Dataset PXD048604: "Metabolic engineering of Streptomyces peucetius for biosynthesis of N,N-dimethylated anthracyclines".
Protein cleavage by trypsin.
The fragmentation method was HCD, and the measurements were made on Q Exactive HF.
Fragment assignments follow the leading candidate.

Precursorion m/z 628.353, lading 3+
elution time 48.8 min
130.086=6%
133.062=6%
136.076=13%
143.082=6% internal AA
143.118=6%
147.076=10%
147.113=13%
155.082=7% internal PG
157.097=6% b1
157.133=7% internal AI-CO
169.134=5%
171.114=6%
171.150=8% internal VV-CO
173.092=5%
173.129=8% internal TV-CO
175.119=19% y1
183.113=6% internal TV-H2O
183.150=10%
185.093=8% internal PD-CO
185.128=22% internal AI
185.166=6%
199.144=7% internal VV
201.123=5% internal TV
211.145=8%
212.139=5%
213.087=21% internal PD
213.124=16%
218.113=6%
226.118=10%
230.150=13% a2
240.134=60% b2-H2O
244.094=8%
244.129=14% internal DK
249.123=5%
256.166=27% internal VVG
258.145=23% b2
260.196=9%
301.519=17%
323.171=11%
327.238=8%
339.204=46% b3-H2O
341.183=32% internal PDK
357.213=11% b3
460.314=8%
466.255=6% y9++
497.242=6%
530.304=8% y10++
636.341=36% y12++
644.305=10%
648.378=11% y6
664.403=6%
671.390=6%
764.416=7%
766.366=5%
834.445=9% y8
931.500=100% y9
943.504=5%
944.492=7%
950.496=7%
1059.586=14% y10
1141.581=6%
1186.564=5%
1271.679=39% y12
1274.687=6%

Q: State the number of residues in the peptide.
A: Peptide length = 18 residues.

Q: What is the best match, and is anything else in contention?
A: [Carbamidomethyl]-VTVVGVPDKPGEAAAIFR (highly likely)

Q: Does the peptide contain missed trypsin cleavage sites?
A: No missed cleavages.